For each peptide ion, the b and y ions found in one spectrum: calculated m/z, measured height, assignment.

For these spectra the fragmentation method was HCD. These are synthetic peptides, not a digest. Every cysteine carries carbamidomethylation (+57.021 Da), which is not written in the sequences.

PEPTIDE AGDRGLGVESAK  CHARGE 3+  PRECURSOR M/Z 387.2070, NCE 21
(129.066,3) = b(2),
(147.113,5) = y(1),
(218.150,2) = y(2),
(267.150,6) = y(5)++,
(285.653,4) = b(6)++,
(295.661,3) = y(6)++,
(305.182,9) = y(3),
(434.225,30) = y(4),
(458.764,3) = y(9)++,
(516.278,27) = y(10)++,
(533.293,6) = y(5),
(544.788,100) = y(11)++,
(570.299,9) = b(6),
(590.314,27) = y(6),
(627.321,21) = b(7),
(726.389,5) = b(8)

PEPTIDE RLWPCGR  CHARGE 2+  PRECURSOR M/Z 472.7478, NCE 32
(175.119,75) = y(1),
(232.140,8) = y(2),
(270.192,21) = b(2),
(277.166,6) = b(4)++,
(456.272,90) = b(3),
(489.224,73) = y(4),
(553.325,5) = b(4),
(675.303,70) = y(5),
(713.355,21) = b(5),
(770.377,26) = b(6),
(788.387,100) = y(6)

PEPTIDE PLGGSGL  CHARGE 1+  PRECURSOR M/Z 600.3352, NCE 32
(132.102,8) = y(1),
(189.123,44) = y(2),
(211.144,100) = b(2),
(268.166,92) = b(3),
(276.155,44) = y(3),
(325.187,63) = b(4),
(333.177,18) = y(4),
(390.198,83) = y(5),
(412.219,52) = b(5),
(469.241,21) = b(6),
(503.282,62) = y(6)

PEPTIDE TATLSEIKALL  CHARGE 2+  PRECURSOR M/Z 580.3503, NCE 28
(132.102,24) = y(1),
(173.092,47) = b(2),
(245.186,13) = y(2),
(274.140,41) = b(3),
(316.223,2) = y(3),
(387.224,10) = b(4),
(422.742,5) = b(8)++,
(443.784,2) = y(8)++,
(444.318,17) = y(4),
(458.261,25) = b(9)++,
(474.256,5) = b(5),
(494.308,18) = y(9)++,
(514.803,9) = b(10)++,
(557.402,20) = y(5),
(603.298,5) = b(6),
(686.445,22) = y(6),
(716.383,7) = b(7),
(773.477,100) = y(7),
(844.477,5) = b(8),
(886.561,29) = y(8),
(915.515,50) = b(9),
(987.608,37) = y(9),
(1028.599,26) = b(10),
(1058.646,1) = y(10)

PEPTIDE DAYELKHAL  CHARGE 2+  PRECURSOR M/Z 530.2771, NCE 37
(132.102,15) = y(1),
(187.071,31) = b(2),
(203.139,15) = y(2),
(291.192,1) = y(5)++,
(340.198,100) = y(3),
(350.135,16) = b(3),
(355.713,2) = y(6)++,
(429.211,3) = b(7)++,
(437.245,15) = y(7)++,
(464.730,1) = b(8)++,
(468.293,27) = y(4),
(472.764,3) = y(8)++,
(479.177,10) = b(4),
(581.377,25) = y(5),
(592.261,2) = b(5),
(710.420,23) = y(6),
(873.483,10) = y(7)

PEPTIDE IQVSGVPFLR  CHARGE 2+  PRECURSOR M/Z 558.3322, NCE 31
(175.119,6) = y(1),
(242.150,71) = b(2),
(341.218,8) = b(3),
(485.272,1) = b(5),
(532.324,31) = y(4),
(631.393,3) = y(5),
(688.414,16) = y(6),
(775.446,61) = y(7),
(874.515,100) = y(8),
(1002.573,3) = y(9)

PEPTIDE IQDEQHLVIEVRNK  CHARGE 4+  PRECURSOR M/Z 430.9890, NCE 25
(147.113,6) = y(1),
(242.150,13) = b(2),
(258.666,27) = y(4)++,
(376.172,10) = b(6)++,
(379.730,12) = y(6)++,
(417.257,2) = y(3),
(429.264,10) = y(7)++,
(455.593,2) = y(11)+++,
(485.806,12) = y(8)++,
(493.935,100) = y(12)+++,
(516.325,12) = y(4),
(525.614,10) = b(13)+++,
(536.622,33) = y(13)+++,
(554.335,13) = y(9)++,
(618.365,12) = y(10)++,
(645.368,23) = y(5),
(682.886,8) = y(11)++,
(740.399,8) = y(12)++,
(758.452,21) = y(6),
(857.520,8) = y(7)

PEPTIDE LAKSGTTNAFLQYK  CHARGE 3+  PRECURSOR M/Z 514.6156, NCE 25
(147.113,6) = y(1),
(185.128,18) = b(2),
(276.163,5) = y(4)++,
(310.176,22) = y(2),
(313.223,2) = b(3),
(330.190,3) = b(7)++,
(349.697,15) = y(5)++,
(385.216,5) = y(6)++,
(387.211,23) = b(8)++,
(400.255,1) = b(4),
(422.730,18) = b(9)++,
(438.235,24) = y(3),
(442.237,4) = y(7)++,
(457.277,2) = b(5),
(492.761,2) = y(8)++,
(496.264,2) = b(10)++,
(551.319,100) = y(4),
(552.806,1) = b(11)++,
(558.325,9) = b(6),
(615.312,1) = y(11)++,
(659.372,16) = b(7),
(679.359,32) = y(12)++,
(698.387,89) = y(5),
(714.878,32) = y(13)++,
(769.424,42) = y(6),
(773.415,16) = b(8),
(844.452,15) = b(9),
(883.467,16) = y(7),
(984.515,1) = y(8),
(991.521,3) = b(10),
(1229.616,2) = y(11)

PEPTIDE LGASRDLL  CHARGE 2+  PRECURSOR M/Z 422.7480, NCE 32
(171.113,24) = b(2),
(242.150,3) = b(3),
(516.314,10) = y(4),
(603.346,26) = y(5),
(674.383,29) = y(6),
(713.394,5) = b(7),
(731.405,100) = y(7)

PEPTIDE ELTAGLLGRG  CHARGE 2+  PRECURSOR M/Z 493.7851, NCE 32
(232.140,2) = y(2),
(243.134,14) = b(2),
(289.162,23) = y(3),
(344.182,4) = b(3),
(402.246,36) = y(4),
(515.330,18) = y(5),
(572.352,100) = y(6),
(643.389,56) = y(7),
(744.436,77) = y(8),
(857.520,2) = y(9)

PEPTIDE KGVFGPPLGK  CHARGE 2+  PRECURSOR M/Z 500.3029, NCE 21
(147.113,16) = y(1),
(186.124,19) = b(2),
(204.134,37) = y(2),
(285.192,23) = b(3),
(293.671,2) = b(6)++,
(317.218,2) = y(3),
(342.197,2) = b(7)++,
(432.261,27) = b(4),
(489.282,19) = b(5),
(511.324,24) = y(5),
(568.345,47) = y(6),
(586.335,3) = b(6),
(715.414,43) = y(7),
(796.472,40) = b(8),
(814.482,17) = y(8),
(853.493,22) = b(9),
(871.504,100) = y(9)